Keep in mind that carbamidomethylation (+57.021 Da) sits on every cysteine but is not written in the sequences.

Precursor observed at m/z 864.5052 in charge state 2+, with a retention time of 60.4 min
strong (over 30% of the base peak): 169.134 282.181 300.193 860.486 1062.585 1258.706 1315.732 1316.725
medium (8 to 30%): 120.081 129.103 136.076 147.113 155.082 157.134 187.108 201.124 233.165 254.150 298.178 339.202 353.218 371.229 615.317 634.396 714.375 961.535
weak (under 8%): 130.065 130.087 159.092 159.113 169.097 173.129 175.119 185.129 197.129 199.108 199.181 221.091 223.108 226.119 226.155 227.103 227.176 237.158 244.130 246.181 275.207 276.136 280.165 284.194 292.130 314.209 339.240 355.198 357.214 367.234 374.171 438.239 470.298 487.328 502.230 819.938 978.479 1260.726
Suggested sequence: VSLLGPVTTPEFQLVK
Match confidence: near certain
PTMs: none; Chemical formula: C81H134N18O23; Explained intensity: 79%; Cleavages seen: 11 of 15; Source protein: Rac GTPase-activating protein 1 (Racgap1, Q9WVM1); Position in protein: 569-584; Protein's organism: Mus musculus
Fragment ions: 120.081 imm F; 129.103 y1-H2O; 130.087 y1-NH3; 147.113 y1; 155.082 int GP; 159.113 a2; 169.097 b2-H2O; 169.134 int PV-CO; 173.129 int SL-CO; 187.108 b2; 197.129 int PV; 199.108 int TP; 199.181 int LL-CO; 201.124 int SL; 227.103 int PE; 227.176 int LL; 246.181 y2; 254.150 int GPV; 276.136 int FQ; 280.165 int PVT-H2O; 282.181 b3-H2O; 298.178 int PVT; 300.193 b3; 314.209 int SLL; 355.198 int GPVT; 367.234 int LGPV; 371.229 int SLLG; 374.171 int PEF; 470.298 b5; 487.328 y4; 502.230 int PEFQ; 615.317 int PEFQL; 634.396 y5; 860.486 y7; 961.535 y8; 1062.585 y9; 1258.706 y11; 1315.732 y12; 1316.725 y12+i

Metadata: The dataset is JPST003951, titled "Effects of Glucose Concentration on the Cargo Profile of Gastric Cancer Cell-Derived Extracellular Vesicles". Source organism: Mus musculus. Recorded for this sample: strain: GAN-KP gastric cancer cells; material: extracellular vesicles from conditioned medium. Protein digestion was performed with trypsin. The data come from Q Exactive.